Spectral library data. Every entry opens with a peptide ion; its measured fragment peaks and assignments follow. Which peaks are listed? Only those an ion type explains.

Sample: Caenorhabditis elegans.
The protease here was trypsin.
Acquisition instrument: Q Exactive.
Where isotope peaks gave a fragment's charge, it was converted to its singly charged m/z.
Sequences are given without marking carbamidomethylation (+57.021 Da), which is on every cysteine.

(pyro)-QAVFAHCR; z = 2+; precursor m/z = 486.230
155.0812; 16 a2
175.1191; 23 y1
254.1506; 7 a3
272.1262; 24 y4 2+
335.1500; 33 y2
472.2068; 56 y3
543.2458; 100 y4
690.3148; 74 y5
971.4473; 15 parent
Chance of being right: 0.98

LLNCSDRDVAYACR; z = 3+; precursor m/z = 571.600
175.1194; 3 y1
199.1805; 20 a2
227.1755; 5 b2
406.1854; 3 y3
421.2003; 3 b7-H2O 2+
569.2504; 2 y4
606.7729; 4 y10 2+
640.2887; 8 y5
791.3458; 3 y13-H2O 2+
836.3655; 4 y7-H2O
841.3928; 6 b7-H2O
854.3755; 6 y7
956.4255; 2 b8-H2O
1010.4767; 6 y8
1372.5710; 12 y11
1469.6039; 12 y12-NH3
1486.6154; 100 y12
1599.6927; 27 y13
Chance of being right: 0.99

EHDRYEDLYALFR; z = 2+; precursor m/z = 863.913
175.1189; 4 y1
249.0987; 1 b2-H2O
267.1082; 1 b2
305.1612; 1 y2-NH3
418.2414; 2 y3-NH3
506.3046; 1 y4
782.4563; 9 y6
897.4824; 2 y7
945.3683; 6 b7
1189.5864; 4 y9
1221.5178; 1 b9
1292.5565; 3 b10
1345.6898; 8 y10
1405.6458; 1 b11
1443.6932; 2 y11-NH3
1552.7124; 1 b12
1597.7762; 8 y12
1726.8175; 100 parent
Chance of being right: 0.99

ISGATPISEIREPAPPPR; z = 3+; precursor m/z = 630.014
145.0605; 3 SG internal
158.0923; 2 y1-NH3
173.1283; 8 a2
175.1187; 5 y1
201.1230; 8 b2
216.0976; 2 SGA internal
240.1340; 5 b3-H2O
258.1446; 3 b3
301.1866; 3 a4
317.1455; 4 SGAT internal
329.1821; 2 b4
412.2181; 2 b5-H2O
449.2496; 2 y4-NH3
466.2771; 4 y4
634.3652; 9 y6
1032.5956; 7 y9
1248.6694; 10 y11
1440.7856; 2 y13-H2O
1458.8052; 100 y13
1559.8547; 28 y14
1630.8990; 7 y15
1669.9043; 4 y16-H2O
1687.9119; 65 y16
1756.9316; 15 y17-H2O
1774.9418; 83 y17
Chance of being right: 0.99

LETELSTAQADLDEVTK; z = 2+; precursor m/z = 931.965
147.1125; 6 y1
201.1218; 3 LS internal
203.1023; 3 ET-CO internal
213.0863; 3 ET-H2O internal
215.1380; 18 a2
231.0979; 35 ET internal
243.1339; 38 b2
248.1605; 21 y2
326.1705; 22 b3-H2O
344.1815; 41 b3
445.2319; 5 a4
455.2106; 17 b4-H2O
473.2234; 22 b4
476.2699; 9 y4
558.3152; 3 a5
568.2999; 3 b5-H2O
586.2988; 3 b5
591.2999; 12 y5
673.3369; 3 b6
704.3774; 19 y6
819.4113; 13 y7
890.4349; 31 y8
1001.4724; 18 y9-NH3
1018.4997; 26 y9
1089.5380; 32 y10
1190.5902; 51 y11
1277.6180; 100 y12
1390.7054; 25 y13
Chance of being right: 0.99